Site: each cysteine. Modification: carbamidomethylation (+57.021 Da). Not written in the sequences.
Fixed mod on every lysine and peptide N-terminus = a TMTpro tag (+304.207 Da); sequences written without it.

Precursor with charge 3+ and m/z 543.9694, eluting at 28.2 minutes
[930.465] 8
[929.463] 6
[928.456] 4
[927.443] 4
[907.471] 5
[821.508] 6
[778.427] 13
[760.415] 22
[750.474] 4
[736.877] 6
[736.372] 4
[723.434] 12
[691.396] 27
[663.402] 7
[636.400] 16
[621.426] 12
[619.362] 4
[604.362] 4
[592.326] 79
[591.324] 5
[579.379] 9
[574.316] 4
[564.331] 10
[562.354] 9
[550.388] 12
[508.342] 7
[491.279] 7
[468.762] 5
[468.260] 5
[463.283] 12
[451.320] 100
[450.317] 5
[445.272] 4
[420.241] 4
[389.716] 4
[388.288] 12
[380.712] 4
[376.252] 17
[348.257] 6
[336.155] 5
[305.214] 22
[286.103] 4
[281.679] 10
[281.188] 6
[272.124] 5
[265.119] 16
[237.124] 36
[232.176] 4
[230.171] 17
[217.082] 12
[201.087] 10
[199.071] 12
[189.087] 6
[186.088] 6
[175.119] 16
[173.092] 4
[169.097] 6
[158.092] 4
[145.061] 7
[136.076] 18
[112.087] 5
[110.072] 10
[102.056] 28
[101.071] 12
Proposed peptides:
1) ASEVSESGQK: 99%
Mods: only the fixed ones | Formula: C56[13C]14H118N14[15N]4O25 | Explained intensity: 62% | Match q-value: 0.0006 | Precursor neutral mass: 1628.886 Da | Residues whose order the peaks leave open: none
Ion assignments:
451.320,y1
579.379,y2
636.400,y3
723.434,y4
376.252,b1
463.283,b2
592.326,b3
691.396,b4
778.427,b5
907.471,b6
562.354,y2-NH3
281.679,y2-NH3++
445.272,b2-H2O
574.316,b3-H2O
760.415,b5-H2O
348.257,a1
564.331,a3
663.402,a4
145.061,int. SG
158.092,int. GQ-CO
186.088,int. GQ
189.087,int. SE-CO
199.071,int. SE-H2O
217.082,int. SE
101.071,Q immonium
102.056,E immonium
305.214,intact tag

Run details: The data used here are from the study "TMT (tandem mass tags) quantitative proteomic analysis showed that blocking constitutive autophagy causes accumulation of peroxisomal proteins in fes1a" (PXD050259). The sample comes from Arabidopsis thaliana. The sample: material: seedlings; medium: MS solid medium. Cleavage enzyme: trypsin. Peptides were fragmented with HCD and the spectra were recorded on Q Exactive HF.